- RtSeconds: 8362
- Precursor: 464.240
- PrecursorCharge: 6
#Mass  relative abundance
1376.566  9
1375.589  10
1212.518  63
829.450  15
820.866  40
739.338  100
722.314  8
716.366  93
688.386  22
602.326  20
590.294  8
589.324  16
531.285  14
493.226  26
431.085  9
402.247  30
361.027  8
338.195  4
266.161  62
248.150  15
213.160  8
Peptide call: HKPEYTPHVDTGDYIVVINAEQVR (prob. 0.90)
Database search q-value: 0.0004 | Protein match: Large ribosomal subunit protein uL13 (rplM, Q88N97) | Order taken from the database: H1-K2, P3-D13, I15-V17, Q22-R24
Labelled peaks:
- b13^2, 739.338
- y6, 716.366
- b2, 266.161
- b14^2, 820.866
- y3, 402.247
- b13^3, 493.226
- y5, 602.326
- y7, 829.450
- b2-18, 248.150
- y4, 531.285
- int(IV), 213.160

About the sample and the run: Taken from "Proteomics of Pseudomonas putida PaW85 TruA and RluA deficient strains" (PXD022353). The sample originates from Pseudomonas putida KT2440. Sample details: strain: PaW85 (KT2440 isogenic); material: whole cells; genotype: wild type; medium: M9 glucose + casamino acids; time: mid-log phase. enzyme=trypsin. Source instrument: LTQ Orbitrap XL.